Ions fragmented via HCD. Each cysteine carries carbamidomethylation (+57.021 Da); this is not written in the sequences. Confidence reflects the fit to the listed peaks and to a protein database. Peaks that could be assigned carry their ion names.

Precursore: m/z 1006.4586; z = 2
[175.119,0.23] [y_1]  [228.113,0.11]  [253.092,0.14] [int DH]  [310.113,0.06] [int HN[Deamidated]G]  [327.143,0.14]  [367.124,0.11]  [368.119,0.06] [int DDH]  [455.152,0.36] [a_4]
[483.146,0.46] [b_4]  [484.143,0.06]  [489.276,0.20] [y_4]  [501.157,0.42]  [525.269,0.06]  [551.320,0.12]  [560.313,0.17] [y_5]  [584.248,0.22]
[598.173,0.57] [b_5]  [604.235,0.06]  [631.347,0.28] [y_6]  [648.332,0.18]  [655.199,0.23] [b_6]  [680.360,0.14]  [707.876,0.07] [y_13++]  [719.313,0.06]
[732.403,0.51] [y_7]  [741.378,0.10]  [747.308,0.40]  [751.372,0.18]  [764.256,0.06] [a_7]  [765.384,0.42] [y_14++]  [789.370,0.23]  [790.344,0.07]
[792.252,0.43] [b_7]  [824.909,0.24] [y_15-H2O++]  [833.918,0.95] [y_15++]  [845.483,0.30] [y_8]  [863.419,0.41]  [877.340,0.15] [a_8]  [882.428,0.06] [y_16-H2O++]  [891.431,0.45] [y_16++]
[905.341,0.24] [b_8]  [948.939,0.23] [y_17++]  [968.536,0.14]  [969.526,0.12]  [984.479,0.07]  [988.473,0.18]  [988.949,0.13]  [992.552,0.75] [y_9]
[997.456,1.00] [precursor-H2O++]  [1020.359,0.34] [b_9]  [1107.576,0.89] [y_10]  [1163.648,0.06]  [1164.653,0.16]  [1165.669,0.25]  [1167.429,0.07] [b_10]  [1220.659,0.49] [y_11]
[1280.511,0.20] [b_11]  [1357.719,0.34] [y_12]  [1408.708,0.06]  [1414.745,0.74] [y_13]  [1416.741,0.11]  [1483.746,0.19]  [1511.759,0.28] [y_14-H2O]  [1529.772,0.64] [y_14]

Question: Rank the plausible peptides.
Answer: DDDHN[Deamidated]GHIDFITAASNLR [firm]